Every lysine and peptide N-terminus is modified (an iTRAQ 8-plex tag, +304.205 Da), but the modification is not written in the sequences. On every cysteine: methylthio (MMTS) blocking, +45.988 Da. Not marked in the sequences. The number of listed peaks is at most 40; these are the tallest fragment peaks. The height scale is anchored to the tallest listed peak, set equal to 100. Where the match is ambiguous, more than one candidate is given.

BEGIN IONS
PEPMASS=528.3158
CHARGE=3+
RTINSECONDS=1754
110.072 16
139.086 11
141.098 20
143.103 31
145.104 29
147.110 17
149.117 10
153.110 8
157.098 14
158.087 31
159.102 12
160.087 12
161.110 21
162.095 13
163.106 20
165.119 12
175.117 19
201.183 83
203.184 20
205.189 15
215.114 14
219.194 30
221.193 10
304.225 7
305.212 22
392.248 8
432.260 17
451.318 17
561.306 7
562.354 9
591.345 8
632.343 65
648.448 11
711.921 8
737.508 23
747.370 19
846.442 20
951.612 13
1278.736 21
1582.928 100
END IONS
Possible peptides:
- KVDAETVGR | 0.99
Formula: C54[13C]14H119N19[15N]2O21 | Calculated monoisotopic mass: 1581.9300 Da | Mass error: -2.8 ppm | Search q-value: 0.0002 | Observed mass: 1581.926 Da | Residues the ladder does not order: T6-G8
Peak annotations:
175.117	y1
215.114	y2-NH3
432.260	y4
561.306	y5
632.343	y6
737.508	b1
747.370	y7
846.442	y8
951.612	b3

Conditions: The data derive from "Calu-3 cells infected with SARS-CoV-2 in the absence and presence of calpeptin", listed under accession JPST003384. Organism of origin: Homo sapiens. The sample: strain: Calu-3; material: cells. Cleavage enzyme: trypsin. Which instrument? TripleTOF 5600.